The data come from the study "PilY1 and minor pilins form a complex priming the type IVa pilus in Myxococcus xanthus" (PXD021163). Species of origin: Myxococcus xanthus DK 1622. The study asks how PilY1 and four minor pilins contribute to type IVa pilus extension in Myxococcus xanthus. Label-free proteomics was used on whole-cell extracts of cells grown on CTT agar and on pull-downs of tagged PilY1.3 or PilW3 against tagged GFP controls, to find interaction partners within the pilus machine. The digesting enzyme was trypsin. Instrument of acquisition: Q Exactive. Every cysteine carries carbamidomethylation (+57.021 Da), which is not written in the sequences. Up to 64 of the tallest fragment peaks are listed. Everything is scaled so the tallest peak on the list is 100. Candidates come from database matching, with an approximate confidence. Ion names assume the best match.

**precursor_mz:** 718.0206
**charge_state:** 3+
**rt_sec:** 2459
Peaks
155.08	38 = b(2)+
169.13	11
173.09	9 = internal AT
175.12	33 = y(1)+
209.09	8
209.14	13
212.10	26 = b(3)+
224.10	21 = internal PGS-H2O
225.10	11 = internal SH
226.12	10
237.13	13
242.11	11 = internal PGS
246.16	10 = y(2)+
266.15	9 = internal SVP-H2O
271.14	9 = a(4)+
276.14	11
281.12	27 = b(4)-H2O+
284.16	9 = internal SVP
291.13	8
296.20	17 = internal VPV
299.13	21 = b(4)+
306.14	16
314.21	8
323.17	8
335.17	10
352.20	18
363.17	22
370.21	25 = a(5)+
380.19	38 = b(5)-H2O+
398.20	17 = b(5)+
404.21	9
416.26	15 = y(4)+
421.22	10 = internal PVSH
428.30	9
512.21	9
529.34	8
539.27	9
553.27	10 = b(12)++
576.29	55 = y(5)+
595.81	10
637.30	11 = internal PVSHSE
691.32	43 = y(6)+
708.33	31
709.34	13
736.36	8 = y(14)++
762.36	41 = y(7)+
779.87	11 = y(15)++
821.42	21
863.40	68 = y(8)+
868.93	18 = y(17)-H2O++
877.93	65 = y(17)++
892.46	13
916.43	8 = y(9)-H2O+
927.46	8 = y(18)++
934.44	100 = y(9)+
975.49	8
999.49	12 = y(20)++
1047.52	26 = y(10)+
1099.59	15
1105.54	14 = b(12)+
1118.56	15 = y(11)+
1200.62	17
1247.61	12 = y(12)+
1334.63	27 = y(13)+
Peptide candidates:
* GPGSVPVSHSEAIATADCGIAR [very high]
PTMs: only the fixed ones | Error: +1.0 ppm | Intensity explained: 73% | Species: Myxococcus xanthus | Residues the ladder does not order: G1-P2, P6-V7, G19-I20